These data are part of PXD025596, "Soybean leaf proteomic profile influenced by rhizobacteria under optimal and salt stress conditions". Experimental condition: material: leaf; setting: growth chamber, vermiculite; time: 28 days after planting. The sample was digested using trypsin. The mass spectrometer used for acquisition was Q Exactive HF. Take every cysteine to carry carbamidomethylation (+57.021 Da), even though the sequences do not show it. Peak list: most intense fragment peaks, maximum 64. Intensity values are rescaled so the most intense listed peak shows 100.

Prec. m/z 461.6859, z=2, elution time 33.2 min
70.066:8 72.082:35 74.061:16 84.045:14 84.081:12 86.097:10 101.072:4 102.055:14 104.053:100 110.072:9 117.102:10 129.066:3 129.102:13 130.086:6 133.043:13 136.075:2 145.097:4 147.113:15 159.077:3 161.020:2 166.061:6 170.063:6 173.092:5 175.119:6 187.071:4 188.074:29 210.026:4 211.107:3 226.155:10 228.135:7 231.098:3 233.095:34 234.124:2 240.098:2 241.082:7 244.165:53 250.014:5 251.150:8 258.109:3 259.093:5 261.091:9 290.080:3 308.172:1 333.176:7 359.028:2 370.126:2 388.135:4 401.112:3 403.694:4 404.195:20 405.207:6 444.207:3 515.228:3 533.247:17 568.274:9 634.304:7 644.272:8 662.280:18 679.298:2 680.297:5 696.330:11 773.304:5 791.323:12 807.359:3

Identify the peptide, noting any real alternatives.
MEEECPK (confidence 99%)

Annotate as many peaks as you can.
104.053 is Imm-M | 244.165 is y2 | 233.095 is a2 | 404.195 is y3 | 662.280 is y5 | 147.113 is y1 | 84.045 is Imm-E-H2O | 102.055 is Imm-E | 129.102 is y1-H2O | 133.043 is Imm-C(cam) | 84.081 is Imm-K-NH3 | 791.323 is y6 | 226.155 is y2-H2O | 261.091 is b2 | 70.066 is Imm-P | 644.272 is y5-H2O | 241.082 is internal EE-H2O | 130.086 is y1-NH3 | 259.093 is internal EE | 388.135 is internal EEE | 231.098 is internal EE-CO | 290.080 is internal EC | 515.228 is y4-H2O | 370.126 is internal EEE-H2O
Likely also present: IHGEEGGATAEGEK, charge 3, m/z 462.22; its peaks: 251.150 is b2 | 308.172 is b3 | 333.176 is y3 | 634.304 is y6 | 680.297 is b7